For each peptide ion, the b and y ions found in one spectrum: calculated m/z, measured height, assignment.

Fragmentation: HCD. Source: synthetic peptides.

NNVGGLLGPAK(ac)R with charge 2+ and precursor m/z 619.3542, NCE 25
175.119	50	y1
229.093	559	b2
328.162	430	b3
345.224	20	y2
385.183	60	b4
442.204	30	b5
505.311	50	y10++
513.314	290	y4
555.289	110	b6
562.333	20	y11++
570.336	939	y5
668.373	120	b7
683.420	490	y6
725.394	40	b8
796.504	80	y7
853.525	190	y8
910.547	999	y9
1009.615	220	y10
1063.589	10	b11

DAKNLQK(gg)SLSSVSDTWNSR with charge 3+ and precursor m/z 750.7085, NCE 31
175.119	10	y1
187.071	50	b2
262.151	30	y2
315.166	80	b3
376.194	60	y3
429.209	70	b4
456.749	30	b7++
500.265	60	b8++
542.293	160	b5
562.273	140	y4
600.323	70	b10++
643.839	30	b11++
663.321	340	y5
670.352	260	b6
693.373	40	b12++
778.348	260	y6
790.887	20	y13++
794.402	40	b14++
865.380	999	y7
911.458	30	y15++
912.490	80	b7
964.448	260	y8
999.522	60	b8
1032.527	20	y17++
1051.480	350	y9
1138.512	539	y10
1199.638	20	b10
1251.596	70	y11
1338.628	70	y12

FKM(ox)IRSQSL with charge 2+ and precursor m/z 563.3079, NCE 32
132.102	61	y1
219.134	131	y2
276.171	353	b2
390.215	20	b6++
423.206	61	b3
454.245	71	b7++
489.774	373	y8++
497.761	111	b8++
590.326	202	y5
692.391	40	b5
703.410	424	y6
779.423	20	b6
850.445	999	y7
907.482	91	b7
978.540	40	y8

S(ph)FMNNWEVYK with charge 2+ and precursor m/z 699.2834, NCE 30
147.113	290	y1
310.176	549	y2
315.074	130	b2
409.245	130	y3
446.115	90	b3
538.287	170	y4
724.366	190	y5
838.409	290	y6
952.452	999	y7
1083.493	270	y8

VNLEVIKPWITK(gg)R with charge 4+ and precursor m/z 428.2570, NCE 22
175.119	50	y1
214.119	360	b2
259.656	120	y3++
316.198	20	y4++
327.203	90	b3
385.905	50	y8+++
417.257	270	y2
418.928	130	y9+++
456.245	120	b4
457.764	150	y6++
461.942	20	y10+++
499.636	390	y11+++
512.636	20	b12+++
518.305	699	y3
521.811	210	y7++
537.651	180	y12+++
540.316	50	b9++
555.314	60	b5
578.353	300	y8++
596.858	10	b10++
627.888	749	y9++
631.389	40	y4
668.398	100	b6
692.409	999	y10++
748.951	60	y11++
817.468	10	y5
914.521	140	y6
1079.625	30	b9